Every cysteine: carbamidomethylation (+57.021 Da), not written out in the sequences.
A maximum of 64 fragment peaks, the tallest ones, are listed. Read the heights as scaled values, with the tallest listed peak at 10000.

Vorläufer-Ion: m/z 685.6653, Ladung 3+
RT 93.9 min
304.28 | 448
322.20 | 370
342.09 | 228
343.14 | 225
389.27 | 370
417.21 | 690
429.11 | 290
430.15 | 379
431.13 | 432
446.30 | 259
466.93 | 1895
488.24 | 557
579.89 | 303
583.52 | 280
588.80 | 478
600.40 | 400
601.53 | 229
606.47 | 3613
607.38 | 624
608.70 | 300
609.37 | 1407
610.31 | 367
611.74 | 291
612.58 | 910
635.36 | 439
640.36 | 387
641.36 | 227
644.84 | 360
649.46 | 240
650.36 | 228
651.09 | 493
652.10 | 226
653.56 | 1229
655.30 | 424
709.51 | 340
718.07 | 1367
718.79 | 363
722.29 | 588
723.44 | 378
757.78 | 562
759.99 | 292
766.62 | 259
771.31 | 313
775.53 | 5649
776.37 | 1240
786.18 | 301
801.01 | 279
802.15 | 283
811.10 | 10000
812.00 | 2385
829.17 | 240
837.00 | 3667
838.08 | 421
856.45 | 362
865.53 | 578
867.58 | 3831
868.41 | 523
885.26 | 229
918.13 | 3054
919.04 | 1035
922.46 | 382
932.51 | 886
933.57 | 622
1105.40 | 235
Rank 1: GYTLADEEEDPLIYQHR(+6.02) - 0.99
Elemental formula: C84[13C]6H133N23O32
Share of listed intensity explained: 56%
Bonds covered: 10 of 16
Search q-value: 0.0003
Species: Homo sapiens
Observed mass: 2053.974 Da
Explained peaks: y3 at 446.30; y4 at 609.37; y7 at 932.51; y7++ at 466.93; y9++ at 588.80; y10++ at 653.56; y11++ at 718.07; y12++ at 775.53; y13++ at 811.10; y14++ at 867.58; y15++ at 918.13; y15+++ at 612.58; b3 at 322.20; b4-H2O at 417.21; b5-H2O at 488.24; y4 13C at 610.31; y7 13C at 933.57

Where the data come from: Sampled organism(s): Homo sapiens. The proteins were cleaved with trypsin. The fragmentation method was CID, and the measurements were made on LTQ Orbitrap Velos. Fragment m/z values are accurate only to about 0.5.